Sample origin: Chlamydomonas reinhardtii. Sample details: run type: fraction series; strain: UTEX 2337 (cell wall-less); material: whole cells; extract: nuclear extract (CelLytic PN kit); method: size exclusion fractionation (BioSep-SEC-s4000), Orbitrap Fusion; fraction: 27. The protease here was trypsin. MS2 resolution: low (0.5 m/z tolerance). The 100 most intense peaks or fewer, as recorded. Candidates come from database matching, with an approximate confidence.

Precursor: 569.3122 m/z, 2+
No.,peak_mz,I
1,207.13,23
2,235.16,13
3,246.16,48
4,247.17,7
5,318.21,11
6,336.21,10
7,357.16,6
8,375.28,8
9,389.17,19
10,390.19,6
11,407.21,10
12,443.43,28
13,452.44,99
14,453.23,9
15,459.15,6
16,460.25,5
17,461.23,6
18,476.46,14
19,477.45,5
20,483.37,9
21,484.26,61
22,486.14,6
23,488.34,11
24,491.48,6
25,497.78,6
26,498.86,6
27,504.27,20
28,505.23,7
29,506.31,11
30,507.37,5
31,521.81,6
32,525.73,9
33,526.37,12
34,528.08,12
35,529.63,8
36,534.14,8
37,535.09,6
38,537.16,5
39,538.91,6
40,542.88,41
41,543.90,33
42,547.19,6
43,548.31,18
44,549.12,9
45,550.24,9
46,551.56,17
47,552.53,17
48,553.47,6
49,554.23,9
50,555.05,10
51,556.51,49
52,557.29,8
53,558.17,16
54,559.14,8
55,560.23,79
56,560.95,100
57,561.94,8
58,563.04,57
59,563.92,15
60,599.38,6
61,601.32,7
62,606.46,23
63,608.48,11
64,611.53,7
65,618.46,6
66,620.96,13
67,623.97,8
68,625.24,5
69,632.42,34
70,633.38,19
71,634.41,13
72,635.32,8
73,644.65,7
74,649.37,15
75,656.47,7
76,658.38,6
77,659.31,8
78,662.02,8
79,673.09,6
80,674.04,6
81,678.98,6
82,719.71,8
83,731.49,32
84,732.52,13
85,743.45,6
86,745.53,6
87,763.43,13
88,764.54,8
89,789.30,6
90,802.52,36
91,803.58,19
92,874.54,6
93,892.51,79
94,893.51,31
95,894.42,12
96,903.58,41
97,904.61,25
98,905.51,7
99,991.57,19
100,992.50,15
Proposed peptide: SFTAVKEEVK (very high)
Modified residues: none
Error: +1.9 ppm
Intensity explained: 46%
Bond coverage: 8 of 9
Protein's organism: Chlamydomonas reinhardtii
Order taken from the database: S1-F2
Ion assignments: 207.13 a2, 235.16 b2, 246.16 y2, 318.21 b3-18, 336.21 b3, 375.28 y3, 389.17 b4-18, 390.19 b4-18 M+1, 407.21 b4, 452.44 y8^2+, 488.34 b5-18, 504.27 y4, 505.23 y4 M+1, 506.31 b5, 560.23 p-18^2+, 606.46 a6, 632.42 y5, 731.49 y6, 732.52 y6 M+1, 745.53 b7-18, 763.43 b7, 764.54 b7 M+1, 802.52 y7, 803.58 y7 M+1, 874.54 b8-18, 892.51 b8, 893.51 b8 M+1, 903.58 y8, 904.61 y8 M+1, 991.57 b9, 992.50 b9 M+1